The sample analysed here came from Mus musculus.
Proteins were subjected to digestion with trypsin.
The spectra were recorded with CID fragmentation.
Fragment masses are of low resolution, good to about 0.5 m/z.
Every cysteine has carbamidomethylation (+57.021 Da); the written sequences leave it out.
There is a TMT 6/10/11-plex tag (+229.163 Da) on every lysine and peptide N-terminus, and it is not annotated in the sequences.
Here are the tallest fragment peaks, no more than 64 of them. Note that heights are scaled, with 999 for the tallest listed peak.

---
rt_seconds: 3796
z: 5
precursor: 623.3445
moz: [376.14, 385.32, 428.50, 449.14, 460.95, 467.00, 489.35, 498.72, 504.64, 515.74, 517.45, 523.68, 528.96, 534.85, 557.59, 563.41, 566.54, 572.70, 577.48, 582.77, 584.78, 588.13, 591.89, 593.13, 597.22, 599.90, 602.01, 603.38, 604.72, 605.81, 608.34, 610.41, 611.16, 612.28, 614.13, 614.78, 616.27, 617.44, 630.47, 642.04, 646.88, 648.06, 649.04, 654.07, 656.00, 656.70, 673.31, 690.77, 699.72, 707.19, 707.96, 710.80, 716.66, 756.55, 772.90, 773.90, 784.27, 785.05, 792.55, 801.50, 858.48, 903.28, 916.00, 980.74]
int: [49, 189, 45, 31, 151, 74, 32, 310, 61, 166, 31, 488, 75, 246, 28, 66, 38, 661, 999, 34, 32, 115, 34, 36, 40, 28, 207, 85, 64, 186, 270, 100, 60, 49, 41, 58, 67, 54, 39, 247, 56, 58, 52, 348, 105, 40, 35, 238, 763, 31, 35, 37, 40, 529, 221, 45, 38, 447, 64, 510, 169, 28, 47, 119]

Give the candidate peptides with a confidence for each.
VLRPPGGGSNFSLGFDEPAEQPVRK (99%)

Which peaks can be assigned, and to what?
577.48: y8(2+) | 699.72: b12(2+) or y10(2+) | 572.70: y13(3+) | 756.55: b13(2+) | 801.50: y12(2+) | 785.05: b14(2+) | 642.04: y9(2+) | 534.85: y12(3+) | 772.90: y11(2+) | 980.74: b17(2+) | 792.55: b5 | 376.14: y1 | 916.00: b16(2+)

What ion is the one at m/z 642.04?
mz=642.04; ion=y9(2+); description=the last 9 residues (EPAEQPVRK), charge 2+

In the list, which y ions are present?
y1, y8, y9, y11, y12 and y13.